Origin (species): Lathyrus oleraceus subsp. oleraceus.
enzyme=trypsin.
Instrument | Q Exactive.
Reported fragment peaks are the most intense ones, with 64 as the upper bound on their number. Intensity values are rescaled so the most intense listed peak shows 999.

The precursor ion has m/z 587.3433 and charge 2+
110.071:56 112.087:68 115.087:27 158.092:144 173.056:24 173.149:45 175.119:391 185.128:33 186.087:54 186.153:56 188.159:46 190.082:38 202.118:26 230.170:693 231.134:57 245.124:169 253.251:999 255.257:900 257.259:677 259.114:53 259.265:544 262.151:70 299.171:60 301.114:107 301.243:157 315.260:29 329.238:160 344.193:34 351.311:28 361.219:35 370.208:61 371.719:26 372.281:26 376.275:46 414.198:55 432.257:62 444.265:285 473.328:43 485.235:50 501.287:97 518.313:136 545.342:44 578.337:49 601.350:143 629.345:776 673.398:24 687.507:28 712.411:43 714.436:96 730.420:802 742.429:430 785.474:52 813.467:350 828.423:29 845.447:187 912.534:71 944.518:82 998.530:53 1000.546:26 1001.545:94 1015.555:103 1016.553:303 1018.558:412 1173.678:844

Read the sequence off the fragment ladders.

The precursor ion (m/z 587.3433, charge 2+) has a neutral mass of 1172.672 Da.

y ladder as read from the C-terminus, with water plus a proton (19.018) as the base:
y1 175.119: +156.101 = R
y2 262.151: +87.032 = S
y3 361.219: +99.068 = V
y4 432.257: +71.038 = A
y5 545.342: +113.085 = L/I
y6 673.398: +128.056 = Q
y7 730.420: +57.022 = G
y8 845.447: +115.027 = D
The whole peptide (MH+) lies 328.23 above the last y ion, matching V with the terminal +229.16

b fragments, read from the N-terminus, starting with one proton (1.007):
b1 329.238: +328.231 = V with the terminal +229.16
b2 444.265: +115.027 = D
b3 501.287: +57.022 = G
b4 629.345: +128.058 = Q
b5 742.429: +113.084 = L/I
b6 813.467: +71.038 = A
b7 912.534: +99.067 = V
(MH+ - H2O) less the final b ion: 243.13 = a gap that fits R + S (order open)

Assigned peptide [+229.1629]-VDGQLAVSR, theoretical mass 1172.672 Da. Caveat: nothing in these steps tells L from I.

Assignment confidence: almost certain
Peak identities:
m/z 112.087: imm R-NH3
m/z 158.092: y1-NH3
m/z 175.119: y1
m/z 230.170: tag ion
m/z 245.124: y2-NH3
m/z 262.151: y2
m/z 299.171: internal GQL
m/z 301.114: internal DGQ
m/z 301.243: a1
m/z 329.238: b1
m/z 344.193: y3-NH3
m/z 361.219: y3
m/z 370.208: internal GQLA
m/z 414.198: internal DGQL
m/z 432.257: y4
m/z 444.265: b2
m/z 501.287: b3
m/z 545.342: y5
m/z 578.337: parent-H2O^2+
m/z 601.350: a4
m/z 629.345: b4
m/z 673.398: y6
m/z 712.411: y7-H2O
m/z 714.436: a5
m/z 730.420: y7
m/z 742.429: b5
m/z 785.474: a6
m/z 813.467: b6
m/z 828.423: y8-NH3
m/z 845.447: y8
m/z 912.534: b7
m/z 1173.678: parent